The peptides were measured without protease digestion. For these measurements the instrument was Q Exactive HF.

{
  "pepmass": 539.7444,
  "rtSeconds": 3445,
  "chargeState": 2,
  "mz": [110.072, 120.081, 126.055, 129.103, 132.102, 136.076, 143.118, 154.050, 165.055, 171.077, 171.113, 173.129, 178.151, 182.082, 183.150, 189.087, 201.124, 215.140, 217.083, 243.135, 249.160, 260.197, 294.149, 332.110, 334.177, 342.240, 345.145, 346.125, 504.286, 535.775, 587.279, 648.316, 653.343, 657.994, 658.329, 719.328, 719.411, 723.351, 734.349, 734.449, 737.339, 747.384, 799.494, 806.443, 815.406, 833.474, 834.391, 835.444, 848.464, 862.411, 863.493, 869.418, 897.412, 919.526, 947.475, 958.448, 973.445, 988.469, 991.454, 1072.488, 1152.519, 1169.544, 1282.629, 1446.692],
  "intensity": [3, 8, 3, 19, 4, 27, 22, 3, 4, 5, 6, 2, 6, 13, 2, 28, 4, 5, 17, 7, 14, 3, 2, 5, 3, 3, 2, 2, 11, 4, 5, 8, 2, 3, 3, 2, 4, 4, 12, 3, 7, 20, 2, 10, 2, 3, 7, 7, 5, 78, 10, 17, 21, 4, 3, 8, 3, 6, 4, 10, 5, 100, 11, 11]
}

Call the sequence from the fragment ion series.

Precursor: m/z 539.7444; charge: 2+; neutral mass: 1077.474 Da.

y-ion ladder, read starting at the C-terminus, from H2O plus a proton (19.018):
y1 182.082: +163.064 = Y
y2 345.145: +163.063 = Y
y4 648.316: +303.171 = possibly F + R (order not shown)
y5 747.384: +99.068 = V
y6 862.411: +115.027 = D
y7 991.454: +129.043 = E
End of the y ladder to MH+: 87.03 = S

Series: b; read from: N-terminus; start: a proton (1.007):
b2 217.083: +216.076 = possibly C + L/I, or D + T, or E + S (order not shown)
b3 332.110: +115.027 = D
b5 587.279: +255.169 = possibly R + V (order not shown)
b6 734.349: +147.070 = F
b7 897.412: +163.063 = Y
MH+ less water exceeds the last b ion by 163.06, corresponding to Y

Joining the ladders at b 587.279 and y 648.316: 156.11 = R

The sequence assigned to this spectrum is SEDVRFYY, and its computed mass is 1077.477 Da.

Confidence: almost certain
Peak identities: imm(F) (120.08) | imm(Y) (136.08) | y1 (182.08) | a2 (189.09) | b2 (217.08) | b3 (332.11) | y2 (345.15) | b5 (587.28) | y4 (648.32) | b6 (734.35) | y5 (747.38) | y6 (862.41) | a7 (869.42) | b7 (897.41) | y7-H2O (973.45) | y7 (991.45)